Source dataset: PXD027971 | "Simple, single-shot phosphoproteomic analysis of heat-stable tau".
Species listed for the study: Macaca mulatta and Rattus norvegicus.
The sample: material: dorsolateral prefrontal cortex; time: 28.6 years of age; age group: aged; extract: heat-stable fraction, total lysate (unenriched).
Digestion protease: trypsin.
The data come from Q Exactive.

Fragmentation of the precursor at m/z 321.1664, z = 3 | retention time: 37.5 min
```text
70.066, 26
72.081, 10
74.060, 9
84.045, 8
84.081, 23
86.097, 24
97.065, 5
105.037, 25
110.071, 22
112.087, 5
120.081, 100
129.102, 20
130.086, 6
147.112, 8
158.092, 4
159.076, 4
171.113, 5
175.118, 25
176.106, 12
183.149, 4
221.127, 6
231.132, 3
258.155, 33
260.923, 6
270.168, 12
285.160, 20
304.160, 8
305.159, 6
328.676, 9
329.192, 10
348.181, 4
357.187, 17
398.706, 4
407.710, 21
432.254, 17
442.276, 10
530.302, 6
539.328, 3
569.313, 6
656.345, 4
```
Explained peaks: T immonium = 74.06, E-18 immonium = 84.05, K-17 immonium = 84.08, H immonium = 110.07, R-17 immonium = 112.09, F immonium = 120.08, y1-17 = 158.09, int TG = 159.08, y1 = 175.12, a2 = 221.13, y4^2+ = 285.16, y2 = 304.16, y5^2+ = 328.68, y6-18^2+ = 348.18, y6^2+ = 357.19, y7-18^2+ = 398.71, y7^2+ = 407.71, y3 = 432.25, y4 = 569.31, y5 = 656.35
Assignment: FTGSHKER
Estimated probability: 99%
Other candidates: none in contention
Modified residues: none | Formula: C41H64N14O13 | Error: -0.4 ppm | Intensity explained: 57% | Bonds covered: 7 of 7 | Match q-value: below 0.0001 | Observed mass: 960.477 Da | Stretches of unproven order: none